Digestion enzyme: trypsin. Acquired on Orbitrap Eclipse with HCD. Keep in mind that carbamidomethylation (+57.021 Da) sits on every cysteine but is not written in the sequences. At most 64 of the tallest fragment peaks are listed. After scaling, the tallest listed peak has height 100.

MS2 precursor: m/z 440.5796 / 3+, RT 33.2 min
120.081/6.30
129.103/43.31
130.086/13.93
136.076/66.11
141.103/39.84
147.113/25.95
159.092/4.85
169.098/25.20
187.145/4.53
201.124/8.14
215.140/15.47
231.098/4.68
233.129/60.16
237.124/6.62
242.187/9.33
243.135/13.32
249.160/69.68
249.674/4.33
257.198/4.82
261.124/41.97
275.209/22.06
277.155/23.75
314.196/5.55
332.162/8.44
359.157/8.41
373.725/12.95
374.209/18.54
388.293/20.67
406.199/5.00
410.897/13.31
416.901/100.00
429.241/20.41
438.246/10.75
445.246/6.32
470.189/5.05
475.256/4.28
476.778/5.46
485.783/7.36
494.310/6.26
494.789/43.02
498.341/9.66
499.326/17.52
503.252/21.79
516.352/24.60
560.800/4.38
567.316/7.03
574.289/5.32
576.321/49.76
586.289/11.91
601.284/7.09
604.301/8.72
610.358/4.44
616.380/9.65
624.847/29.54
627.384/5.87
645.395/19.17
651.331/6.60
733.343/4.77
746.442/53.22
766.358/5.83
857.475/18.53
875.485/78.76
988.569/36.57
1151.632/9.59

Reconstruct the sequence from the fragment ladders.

At charge 3+, a precursor m/z of 440.5796 gives a neutral mass of 1318.717 Da.

y series, C-terminal end first, starting from the mass of water plus a proton (19.018):
y1 147.113: +128.095 = K
y2 275.209: +128.096 = K
y3 388.293: +113.084 = L/I
y4 516.352: +128.059 = Q
y5 645.395: +129.043 = E
y6 746.442: +101.047 = T
y7 875.485: +129.043 = E
y8 988.569: +113.084 = L/I
y9 1151.632: +163.063 = Y
Remaining mass between the last y ion and MH+: 168.09 = a gap that could be A + P

b series, N-terminal residue first, counted from a proton (1.007):
b2 169.098: +168.091 = a gap that could be A + P
b3 332.162: +163.064 = Y
b4 445.246: +113.084 = L/I
b5 574.289: +129.043 = E

Result: [gap 168.091]YLETEQLKK, incomplete where a mass is shown. Mass does not tell L from I, so L stands for either.

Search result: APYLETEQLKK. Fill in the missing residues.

The gap of 168.091 is AP, calculated 168.090.
Its calculated mass is 1318.713 Da, and the precursor gives 1318.717.

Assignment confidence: confident, 99%
Assignments:
147.113 → y1
275.209 → y2
388.293 → y3
516.352 → y4
645.395 → y5
746.442 → y6
373.725 → y6++
875.485 → y7
438.246 → y7++
988.569 → y8
494.789 → y8++
1151.632 → y9
576.321 → y9++
624.847 → y10++
416.901 → y10+++
169.098 → b2
332.162 → b3
445.246 → b4
574.289 → b5
129.103 → y1-H2O
130.086 → y1-NH3
257.198 → y2-H2O
498.341 → y4-H2O
499.326 → y4-NH3
627.384 → y5-H2O
314.196 → y5-H2O++
857.475 → y7-H2O
429.241 → y7-H2O++
485.783 → y8-H2O++
567.316 → y9-H2O++
141.103 → a2
215.140 → internal-LE-CO
231.098 → internal-ET
233.129 → internal-PY-CO
242.187 → internal-LK
243.135 → internal-LE
249.160 → internal-YL-CO
261.124 → internal-PY
277.155 → internal-YL
359.157 → internal-TEQ
374.209 → internal-PYL
406.199 → internal-YLE
503.252 → internal-PYLE
604.301 → internal-PYLET
733.343 → internal-PYLETE
136.076 → imm(Y)